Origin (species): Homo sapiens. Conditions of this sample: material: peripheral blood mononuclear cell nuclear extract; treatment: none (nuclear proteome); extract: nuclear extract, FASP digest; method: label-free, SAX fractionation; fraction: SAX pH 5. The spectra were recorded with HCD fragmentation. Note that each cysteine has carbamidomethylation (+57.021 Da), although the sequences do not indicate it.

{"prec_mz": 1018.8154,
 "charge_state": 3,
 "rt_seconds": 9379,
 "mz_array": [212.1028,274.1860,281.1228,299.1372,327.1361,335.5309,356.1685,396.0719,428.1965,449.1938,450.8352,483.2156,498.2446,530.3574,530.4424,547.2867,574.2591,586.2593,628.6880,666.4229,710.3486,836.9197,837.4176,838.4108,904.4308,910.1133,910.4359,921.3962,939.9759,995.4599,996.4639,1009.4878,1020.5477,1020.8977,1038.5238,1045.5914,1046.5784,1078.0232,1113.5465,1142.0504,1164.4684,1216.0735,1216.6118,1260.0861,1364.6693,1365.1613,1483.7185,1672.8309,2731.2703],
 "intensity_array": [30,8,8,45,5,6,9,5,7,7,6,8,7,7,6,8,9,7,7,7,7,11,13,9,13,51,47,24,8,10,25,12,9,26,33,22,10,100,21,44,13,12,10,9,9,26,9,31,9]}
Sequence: YYPNSFGAPEQQPSALEHSIQYSGEVR
Conf.: highly likely
Elemental formula: C136H196N36O45
Monoisotopic mass: 3053.4155 Da
Precursor mass error: +2.9 ppm
Organism: Homo sapiens
Observed mass: 3053.424 Da
Order not shown by the fragments: P3-F6, P9-Q12, P13-H18, S19-I20, S23-E25, V26-R27
Peak annotations:
- y2, 274.19
- y5, 547.29
- y6, 710.35
- y7, 838.41
- y9, 1038.52
- y15, 1672.83
- y15++, 836.92
- y19++, 1078.02
- y20++, 1113.55
- y21++, 1142.05
- y25++, 1364.67
- b2, 327.14
- a2, 299.14
- internal-PN, 212.10
- internal-PNSFGA, 574.26
- y15++ 13C, 837.42
- y25++ 13C, 1365.16